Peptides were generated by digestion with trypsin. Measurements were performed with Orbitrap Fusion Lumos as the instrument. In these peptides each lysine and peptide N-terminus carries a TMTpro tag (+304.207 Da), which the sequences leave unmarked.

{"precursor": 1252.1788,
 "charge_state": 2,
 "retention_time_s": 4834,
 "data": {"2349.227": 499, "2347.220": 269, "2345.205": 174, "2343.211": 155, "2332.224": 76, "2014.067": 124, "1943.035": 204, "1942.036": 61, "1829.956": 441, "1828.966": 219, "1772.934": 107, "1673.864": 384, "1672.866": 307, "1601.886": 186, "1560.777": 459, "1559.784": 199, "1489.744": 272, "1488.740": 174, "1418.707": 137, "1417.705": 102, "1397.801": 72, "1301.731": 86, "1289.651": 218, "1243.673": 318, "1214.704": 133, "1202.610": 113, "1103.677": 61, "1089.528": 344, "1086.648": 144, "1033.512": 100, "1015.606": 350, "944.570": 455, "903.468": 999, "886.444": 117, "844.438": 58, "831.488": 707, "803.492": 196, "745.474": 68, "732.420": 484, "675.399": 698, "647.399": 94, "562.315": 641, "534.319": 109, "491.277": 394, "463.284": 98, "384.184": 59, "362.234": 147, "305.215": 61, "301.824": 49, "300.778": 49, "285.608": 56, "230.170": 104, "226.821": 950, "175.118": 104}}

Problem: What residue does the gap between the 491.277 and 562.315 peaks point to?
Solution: Delta = 71.038; match: alanine (A) (residue mass 71.037).

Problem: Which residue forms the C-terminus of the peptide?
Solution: The residue is arginine (R).

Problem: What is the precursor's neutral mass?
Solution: Neutral mass: 2502.343 Da; formula: (m/z − 1.00728) × 2.

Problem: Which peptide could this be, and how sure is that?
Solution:
- GEAIGVIAAQSIGEPGTQLTMR: very strong

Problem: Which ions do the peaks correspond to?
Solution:
mz,ion
903.468,y8
831.488,b6
675.399,b4
562.315,b3
732.420,b5
944.570,b7
1829.956,y18 M+1
491.277,b2
1673.864,y16 M+1
1015.606,b8
1089.528,y10
1243.673,precursor-NH3++
1672.866,y16
1489.744,y14 M+1
1828.966,y18
1289.651,y12
1559.784,y15
803.492,a6
1488.740,y14
362.234,b1
1086.648,b9
1418.707,y13 M+1
1214.704,b10
886.444,y8-NH3
1202.610,y11
534.319,a3
175.118,y1
1417.705,y13
463.284,a2
647.399,a4
1301.731,b11
1397.801,b12-NH3
305.215,tag ion
1942.036,y19
384.184,PGTQ internal